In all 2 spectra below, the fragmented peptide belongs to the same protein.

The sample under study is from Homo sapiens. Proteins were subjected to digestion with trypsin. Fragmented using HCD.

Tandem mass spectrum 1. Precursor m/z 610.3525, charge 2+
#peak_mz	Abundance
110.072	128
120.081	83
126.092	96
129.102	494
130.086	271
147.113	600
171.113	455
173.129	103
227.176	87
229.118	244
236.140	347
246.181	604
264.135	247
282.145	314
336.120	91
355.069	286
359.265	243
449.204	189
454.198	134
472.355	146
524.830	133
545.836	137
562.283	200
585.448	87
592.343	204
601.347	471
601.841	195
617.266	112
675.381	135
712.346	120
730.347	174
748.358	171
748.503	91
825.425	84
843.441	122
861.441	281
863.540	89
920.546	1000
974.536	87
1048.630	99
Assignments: 147.113 = y1, 246.181 = y2, 359.265 = y3, 472.355 = y4, 585.448 = y5, 748.503 = y6, 863.540 = y7, 920.546 = y8, 1048.630 = y9, 524.830 = y9^2+, 748.358 = b6, 861.441 = b7, 974.536 = b8, 129.102 = y1-H2O, 130.086 = y1-NH3, 282.145 = b2-H2O, 454.198 = b4-H2O, 617.266 = b5-H2O, 730.347 = b6-H2O, 843.441 = b7-H2O, 601.347 = parent-H2O^2+, 601.841 = parent-NH3^2+, 227.176 = internal IL, 336.120 = internal GDY, 449.204 = internal GDYI
Peptide candidates:
- (+42.01)-EKGDYILIVK: 99%

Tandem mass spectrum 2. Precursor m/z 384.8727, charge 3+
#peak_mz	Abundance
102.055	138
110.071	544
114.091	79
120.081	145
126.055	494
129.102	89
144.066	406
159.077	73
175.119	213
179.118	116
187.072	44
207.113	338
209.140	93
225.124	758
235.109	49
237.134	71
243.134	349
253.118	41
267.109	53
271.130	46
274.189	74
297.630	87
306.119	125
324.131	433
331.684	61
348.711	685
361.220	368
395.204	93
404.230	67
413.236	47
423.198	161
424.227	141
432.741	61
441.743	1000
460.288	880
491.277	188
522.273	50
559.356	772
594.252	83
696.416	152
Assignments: 175.119 = y1, 274.189 = y2, 361.220 = y3, 460.288 = y4, 559.356 = y5, 696.416 = y6, 348.711 = y6^2+, 413.236 = y7^2+, 441.743 = y8^2+, 491.277 = y9^2+, 271.130 = b2, 594.252 = b5, 297.630 = b5^2+, 404.230 = y7-H2O^2+, 432.741 = y8-H2O^2+, 253.118 = b2-H2O, 144.066 = a1, 243.134 = a2, 159.077 = internal GE-CO, 187.072 = internal GE, 209.140 = internal HV-CO, 237.134 = internal HV, 267.109 = internal EH, 306.119 = internal GEH-H2O, 324.131 = internal GEH, 423.198 = internal VGEH, 102.055 = imm(E), 110.071 = imm(H)
Peptide candidates:
- (+42.01)-EVGEHVVSVR: 99%

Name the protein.
Filamin-C (FLNC, Q14315).